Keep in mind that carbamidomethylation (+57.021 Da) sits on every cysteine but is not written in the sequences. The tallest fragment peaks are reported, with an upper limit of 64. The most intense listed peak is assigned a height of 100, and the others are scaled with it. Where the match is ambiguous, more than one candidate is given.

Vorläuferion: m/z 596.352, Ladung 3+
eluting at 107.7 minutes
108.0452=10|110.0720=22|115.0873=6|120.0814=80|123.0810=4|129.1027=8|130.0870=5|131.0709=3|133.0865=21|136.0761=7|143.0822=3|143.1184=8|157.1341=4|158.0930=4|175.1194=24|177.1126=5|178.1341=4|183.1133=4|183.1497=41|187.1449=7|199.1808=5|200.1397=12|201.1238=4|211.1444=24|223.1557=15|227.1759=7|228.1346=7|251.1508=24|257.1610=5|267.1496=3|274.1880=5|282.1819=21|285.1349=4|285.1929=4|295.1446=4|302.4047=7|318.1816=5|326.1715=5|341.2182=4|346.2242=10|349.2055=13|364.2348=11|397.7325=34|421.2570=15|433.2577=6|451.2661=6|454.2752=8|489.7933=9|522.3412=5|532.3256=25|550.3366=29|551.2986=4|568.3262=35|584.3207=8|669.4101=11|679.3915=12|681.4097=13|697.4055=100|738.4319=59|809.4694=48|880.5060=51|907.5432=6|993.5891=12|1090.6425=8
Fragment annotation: 175.1194 is y(1) +R, 274.1880 is y(2) +V, 421.2570 is y(3) +F, 568.3262 is y(4) +F, 681.4097 is y(5) +I, 738.4319 is y(6) +G, 809.4694 is y(7) +A, 880.5060 is y(8) +A, 993.5891 is y(9) +L, 1090.6425 is y(10) +P, 251.1508 is b(2) +HI, 364.2348 is b(3) +L, 451.2661 is b(4) +S, 550.3366 is b(5) +V, 697.4055 is b(6) +F, 349.2055 is b(6)++, 397.7325 is b(7)++ +P, 907.5432 is b(8) +L, 454.2752 is b(8)++, 489.7933 is b(9)++ +A, 158.0930 is y(1)-NH3, 257.1610 is y(2)-NH3, 551.2986 is y(4)-NH3, 346.2242 is b(3)-H2O, 433.2577 is b(4)-H2O, 532.3256 is b(5)-H2O, 679.3915 is b(6)-H2O, 223.1557 is a(2), 522.3412 is a(5), 669.4101 is a(6), 115.0873 is internal-AA-CO, 143.0822 is internal-AA, 183.1133 is internal-LS-H2O, 183.1497 is internal-PL-CO, 199.1808 is internal-IL-CO, 201.1238 is internal-LS, 211.1444 is internal-PL, 227.1759 is internal-IL, 267.1496 is internal-FF-CO, 282.1819 is internal-PLA, 295.1446 is internal-FF, 318.1816 is internal-GIF, 110.0720 is Imm-H, 120.0814 is Imm-F
Peptide call: HILSVFPLAAGIFFVR
Certainty: 0.99
PTMs: none
Molecular formula: C89H135N21O18
Monoisotopic mass: 1786.0294 Da
Intensity explained: 86%
Backbone bonds with an ion: 14 of 15
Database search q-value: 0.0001
Species: Homo sapiens
Precursor neutral mass: 1786.034 Da

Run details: Source organism: Homo sapiens. Sample details: strain: U2OS; material: cells; treatment: MG132 (proteasome inhibitor); dose: 10 µM; time: 4 h; medium: DMEM with 10% fetal bovine serum; extract: diGly (K-ε-GG) antibody enrichment; fraction: pool P2. For digestion, trypsin was used. Spectra were acquired by HCD fragmentation; the instrument was Q Exactive.